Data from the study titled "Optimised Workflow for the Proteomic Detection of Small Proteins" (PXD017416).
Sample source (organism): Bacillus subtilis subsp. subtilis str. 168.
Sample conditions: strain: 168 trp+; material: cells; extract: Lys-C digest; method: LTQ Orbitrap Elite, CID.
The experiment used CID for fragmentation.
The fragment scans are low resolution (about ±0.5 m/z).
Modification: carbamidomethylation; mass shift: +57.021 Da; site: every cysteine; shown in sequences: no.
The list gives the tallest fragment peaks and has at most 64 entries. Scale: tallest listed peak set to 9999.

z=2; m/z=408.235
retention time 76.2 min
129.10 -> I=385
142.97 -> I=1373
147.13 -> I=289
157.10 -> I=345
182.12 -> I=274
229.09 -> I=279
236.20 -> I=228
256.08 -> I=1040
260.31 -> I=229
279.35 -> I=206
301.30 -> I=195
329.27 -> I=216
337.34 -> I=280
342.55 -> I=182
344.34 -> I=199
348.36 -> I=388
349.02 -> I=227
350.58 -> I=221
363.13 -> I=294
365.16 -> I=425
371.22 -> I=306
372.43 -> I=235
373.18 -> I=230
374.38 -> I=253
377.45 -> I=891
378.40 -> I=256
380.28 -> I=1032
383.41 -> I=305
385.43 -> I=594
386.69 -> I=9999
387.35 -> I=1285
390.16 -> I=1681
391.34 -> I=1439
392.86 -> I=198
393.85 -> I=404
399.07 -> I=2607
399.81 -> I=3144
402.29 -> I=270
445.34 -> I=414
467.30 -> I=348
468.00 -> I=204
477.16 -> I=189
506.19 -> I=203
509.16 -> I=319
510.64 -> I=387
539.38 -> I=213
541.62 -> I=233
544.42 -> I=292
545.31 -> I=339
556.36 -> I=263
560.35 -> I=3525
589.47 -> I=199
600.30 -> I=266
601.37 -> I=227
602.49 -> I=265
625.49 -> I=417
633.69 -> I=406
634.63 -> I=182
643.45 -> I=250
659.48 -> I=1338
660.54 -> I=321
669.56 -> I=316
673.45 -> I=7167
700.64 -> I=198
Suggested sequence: [+43.0058]-VLDANIK
Posterior probability: 0.80
Matched peaks: {"y1-H2O": 129.10, "b1": 142.97, "y1": 147.13, "b2": 256.08, "y2": 260.31, "b3": 371.22, "y3": 374.38, "precursor-H2O++": 399.07, "y4": 445.34, "b5": 556.36, "y5": 560.35, "y6": 673.45}